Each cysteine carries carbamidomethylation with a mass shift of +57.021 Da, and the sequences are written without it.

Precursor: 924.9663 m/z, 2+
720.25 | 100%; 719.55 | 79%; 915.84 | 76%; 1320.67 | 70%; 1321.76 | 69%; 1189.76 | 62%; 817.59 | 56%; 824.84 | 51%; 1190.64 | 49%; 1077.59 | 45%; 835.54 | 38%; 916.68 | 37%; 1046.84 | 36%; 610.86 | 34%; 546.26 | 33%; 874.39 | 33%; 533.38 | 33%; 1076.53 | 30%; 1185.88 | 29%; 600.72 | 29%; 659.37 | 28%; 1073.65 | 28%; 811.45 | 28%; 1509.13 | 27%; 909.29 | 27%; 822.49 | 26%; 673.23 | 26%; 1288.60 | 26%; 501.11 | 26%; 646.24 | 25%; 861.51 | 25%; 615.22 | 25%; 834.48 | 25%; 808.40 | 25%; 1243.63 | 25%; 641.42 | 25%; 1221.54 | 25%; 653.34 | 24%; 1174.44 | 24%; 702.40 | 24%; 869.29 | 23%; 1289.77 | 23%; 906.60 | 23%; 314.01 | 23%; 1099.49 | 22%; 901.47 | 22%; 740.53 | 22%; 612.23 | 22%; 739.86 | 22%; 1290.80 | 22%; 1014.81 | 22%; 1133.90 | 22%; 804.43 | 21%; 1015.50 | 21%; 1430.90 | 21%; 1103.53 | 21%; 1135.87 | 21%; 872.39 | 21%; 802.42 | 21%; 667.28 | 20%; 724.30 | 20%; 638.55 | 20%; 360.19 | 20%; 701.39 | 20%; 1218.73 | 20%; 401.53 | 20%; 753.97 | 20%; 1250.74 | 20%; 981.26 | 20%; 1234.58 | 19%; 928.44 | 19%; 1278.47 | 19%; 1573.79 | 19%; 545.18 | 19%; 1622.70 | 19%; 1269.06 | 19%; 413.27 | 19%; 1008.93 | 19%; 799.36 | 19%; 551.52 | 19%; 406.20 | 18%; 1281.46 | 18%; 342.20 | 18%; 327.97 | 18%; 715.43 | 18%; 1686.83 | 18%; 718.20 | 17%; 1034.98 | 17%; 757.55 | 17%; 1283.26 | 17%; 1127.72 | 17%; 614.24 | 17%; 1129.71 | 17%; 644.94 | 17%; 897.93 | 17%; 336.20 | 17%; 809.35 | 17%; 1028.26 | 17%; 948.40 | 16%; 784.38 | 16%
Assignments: no assignments
Best candidate: no reliable match

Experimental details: The sample material stems from Cutibacterium granulosum DSM 20700. The enzyme used for digestion was trypsin. These are CID spectra acquired on Orbitrap Fusion Lumos. Low-resolution MS/MS; allow 0.5 m/z on fragment masses.